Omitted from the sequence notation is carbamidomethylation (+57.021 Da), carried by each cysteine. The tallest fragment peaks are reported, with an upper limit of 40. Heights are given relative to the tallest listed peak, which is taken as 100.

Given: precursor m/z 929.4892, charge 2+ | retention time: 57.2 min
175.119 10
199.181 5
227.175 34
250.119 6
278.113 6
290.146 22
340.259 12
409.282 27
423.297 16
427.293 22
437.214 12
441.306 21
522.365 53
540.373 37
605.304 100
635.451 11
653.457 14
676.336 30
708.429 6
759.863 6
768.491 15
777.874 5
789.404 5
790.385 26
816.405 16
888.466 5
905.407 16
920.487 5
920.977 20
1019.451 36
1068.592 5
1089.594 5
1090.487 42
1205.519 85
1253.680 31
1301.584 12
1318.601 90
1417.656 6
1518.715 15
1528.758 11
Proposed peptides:
1. LLITVLDANDNAPAFDR (almost certain, 99%)
Modified residues: none; Explained intensity: 92%; Cleavages seen: 14 of 16; From protein: Protocadherin alpha-4 (PCDHA4, Q9UN74); Position in protein: 228-244; Taxon: Homo sapiens; Residues whose order the peaks leave open: P13-A14
Peaks accounted for: 175.119 -> y1+, 199.181 -> a2+, 227.175 -> b2+, 290.146 -> y2+, 340.259 -> b3+, 423.297 -> b4-H2O+, 427.293 -> internal-LITV, 437.214 -> y3+, 441.306 -> b4+, 522.365 -> b5-H2O+, 540.373 -> b5+, 605.304 -> y5+, 635.451 -> b6-H2O+, 653.457 -> b6+, 676.336 -> y6+, 759.863 -> y14++, 768.491 -> b7+, 790.385 -> y7+, 816.405 -> y15++, 905.407 -> y8+, 920.487 -> precursor-H2O++, 920.977 -> precursor-NH3++, 1019.451 -> y9+, 1068.592 -> b10+, 1090.487 -> y10+, 1205.519 -> y11+, 1253.680 -> b12+, 1301.584 -> y12-NH3+, 1318.601 -> y12+, 1417.656 -> y13+, 1518.715 -> y14+

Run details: Sample source (organism): Homo sapiens. The method of fragmentation was HCD.